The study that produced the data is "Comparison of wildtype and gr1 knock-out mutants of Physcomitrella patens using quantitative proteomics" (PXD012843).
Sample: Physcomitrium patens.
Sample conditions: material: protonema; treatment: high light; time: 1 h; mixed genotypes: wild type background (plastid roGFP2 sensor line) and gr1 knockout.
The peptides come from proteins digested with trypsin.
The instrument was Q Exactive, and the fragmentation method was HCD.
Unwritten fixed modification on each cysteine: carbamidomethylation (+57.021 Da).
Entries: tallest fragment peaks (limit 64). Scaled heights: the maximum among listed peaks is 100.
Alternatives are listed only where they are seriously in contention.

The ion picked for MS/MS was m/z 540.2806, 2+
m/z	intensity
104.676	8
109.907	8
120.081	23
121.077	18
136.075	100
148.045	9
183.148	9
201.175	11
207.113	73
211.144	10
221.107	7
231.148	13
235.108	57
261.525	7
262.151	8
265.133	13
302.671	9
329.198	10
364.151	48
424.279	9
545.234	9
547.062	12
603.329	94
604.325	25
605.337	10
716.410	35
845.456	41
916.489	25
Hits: {"YAELPLMSR": 0.99}
PTMs: none | Chemical formula: C48H78N12O14S | Calculated mass: 1078.5481 Da | Intensity explained: 71% | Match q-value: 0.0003 | Source protein: Aldehyde dehydrogenase domain-containing protein (LOC112281305, A0A2K1KQU3) | Protein positions: 153-161 | Taxon: Physcomitrium patens | Measured neutral mass: 1078.547 Da
Fragment matches: immonium Y at 136.075; y5 at 603.329; a2 at 207.113; b2 at 235.108; b3 at 364.151; y7 at 845.456; y6 at 716.410; y8 at 916.489; internal LP at 211.144; internal LP-28 at 183.148; y2 at 262.151